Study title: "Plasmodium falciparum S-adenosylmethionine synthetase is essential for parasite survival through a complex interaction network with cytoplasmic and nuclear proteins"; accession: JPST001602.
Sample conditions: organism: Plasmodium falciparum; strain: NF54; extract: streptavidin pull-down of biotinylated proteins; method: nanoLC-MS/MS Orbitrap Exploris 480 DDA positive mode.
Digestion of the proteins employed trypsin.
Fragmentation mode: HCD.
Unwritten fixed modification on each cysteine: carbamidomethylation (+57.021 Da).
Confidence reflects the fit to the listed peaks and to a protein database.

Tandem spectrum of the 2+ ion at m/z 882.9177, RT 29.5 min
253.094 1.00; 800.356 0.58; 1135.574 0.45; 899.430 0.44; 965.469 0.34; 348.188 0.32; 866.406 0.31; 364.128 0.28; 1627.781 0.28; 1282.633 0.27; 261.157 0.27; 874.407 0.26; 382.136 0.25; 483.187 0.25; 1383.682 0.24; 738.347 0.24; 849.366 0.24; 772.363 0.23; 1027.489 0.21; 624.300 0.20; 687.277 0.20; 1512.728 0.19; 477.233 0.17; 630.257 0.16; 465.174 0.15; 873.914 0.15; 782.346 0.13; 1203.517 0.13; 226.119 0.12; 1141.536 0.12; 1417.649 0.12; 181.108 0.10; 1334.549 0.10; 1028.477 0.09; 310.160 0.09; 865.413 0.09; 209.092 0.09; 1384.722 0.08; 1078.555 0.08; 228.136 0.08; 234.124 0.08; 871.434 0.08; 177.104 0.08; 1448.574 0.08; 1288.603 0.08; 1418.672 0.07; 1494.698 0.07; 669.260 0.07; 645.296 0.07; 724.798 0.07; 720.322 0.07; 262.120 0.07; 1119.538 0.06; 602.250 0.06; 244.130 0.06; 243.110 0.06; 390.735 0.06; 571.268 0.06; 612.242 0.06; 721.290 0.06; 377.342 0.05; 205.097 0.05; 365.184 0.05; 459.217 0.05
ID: HDETFGLVQNFESNK
Confidence: very strong
Also possible: nothing close
Error: +5.3 ppm
Intensity explained: 85%
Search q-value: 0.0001
Measured neutral mass: 1763.821 Da
Order not shown by the fragments: N14-K15
Peak identities: 177.10 [internal FG-CO] | 205.10 [internal FG] | 228.14 [internal VQ] | 234.12 [internal NF-CO] | 243.11 [internal QN] | 244.13 [y2-NH3] | 253.09 [b2] | 261.16 [y2] | 262.12 [internal NF] | 348.19 [y3] | 364.13 [b3-H2O] | 382.14 [b3] | 459.22 [y4-H2O] | 465.17 [b4-H2O] | 477.23 [y4] | 483.19 [b4] | 571.27 [b10^2+] | 612.24 [b5-H2O] | 624.30 [y5] | 630.26 [b5] | 669.26 [b6-H2O] | 687.28 [b6] | 720.32 [y6-H2O] | 738.35 [y6] | 772.36 [a7] | 782.35 [b7-H2O] | 800.36 [b7] | 849.37 [y7-NH3] | 866.41 [y7] | 871.43 [a8] | 873.91 [p-H2O^2+] | 874.41 [p-NH3^2+] | 899.43 [b8] | 965.47 [y8] | 1027.49 [b9] | 1078.56 [y9] | 1135.57 [y10] | 1141.54 [b10] | 1282.63 [y11] | 1288.60 [b11] | 1383.68 [y12] | 1417.65 [b12] | 1512.73 [y13] | 1627.78 [y14]